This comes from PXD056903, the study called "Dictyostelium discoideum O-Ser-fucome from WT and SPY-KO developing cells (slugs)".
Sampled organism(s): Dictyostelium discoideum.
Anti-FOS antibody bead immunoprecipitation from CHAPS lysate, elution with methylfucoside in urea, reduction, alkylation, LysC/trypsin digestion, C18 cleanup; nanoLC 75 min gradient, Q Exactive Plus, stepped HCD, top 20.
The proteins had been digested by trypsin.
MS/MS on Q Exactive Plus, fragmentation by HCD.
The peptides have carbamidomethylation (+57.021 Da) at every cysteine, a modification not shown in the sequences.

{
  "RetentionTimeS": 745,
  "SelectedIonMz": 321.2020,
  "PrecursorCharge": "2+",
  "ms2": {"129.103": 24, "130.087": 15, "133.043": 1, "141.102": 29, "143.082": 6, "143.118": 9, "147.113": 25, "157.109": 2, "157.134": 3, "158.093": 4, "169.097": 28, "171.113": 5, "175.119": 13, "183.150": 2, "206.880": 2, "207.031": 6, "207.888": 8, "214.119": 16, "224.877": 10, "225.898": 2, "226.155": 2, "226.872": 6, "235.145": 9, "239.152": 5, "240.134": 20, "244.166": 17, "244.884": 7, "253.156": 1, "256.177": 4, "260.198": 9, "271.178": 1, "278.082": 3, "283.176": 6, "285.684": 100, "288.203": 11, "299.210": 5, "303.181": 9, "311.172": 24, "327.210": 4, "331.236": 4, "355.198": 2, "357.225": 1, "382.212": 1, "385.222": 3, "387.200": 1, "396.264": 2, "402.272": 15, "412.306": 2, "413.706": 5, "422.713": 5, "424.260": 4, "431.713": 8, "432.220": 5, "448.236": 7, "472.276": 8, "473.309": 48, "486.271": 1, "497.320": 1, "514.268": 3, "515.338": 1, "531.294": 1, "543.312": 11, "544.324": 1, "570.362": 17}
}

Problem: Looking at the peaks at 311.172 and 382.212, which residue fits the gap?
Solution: Observed difference: 71.040. Matching residue: alanine (A). Residue mass: 71.037.

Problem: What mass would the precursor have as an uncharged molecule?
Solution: Evaluating 2 × (m/z − 1.00728) gives 640.389 Da.

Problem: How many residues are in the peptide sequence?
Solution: The peptide has 7 residues.

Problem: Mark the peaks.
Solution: 147.113 y1 +K | 260.198 y2 +I | 331.236 y3 +A | 402.272 y4 +A | 473.309 y5 +A | 570.362 y6 +P | 285.684 y6++ | 169.097 b2 +AP | 240.134 b3 +A | 311.172 b4 +A | 382.212 b5 +A | 129.103 y1-H2O | 130.087 y1-NH3 | 141.102 a2 | 283.176 a4 | 143.082 internal-AA | 214.119 internal-AAA

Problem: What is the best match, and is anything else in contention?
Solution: APAAAIK (0.99)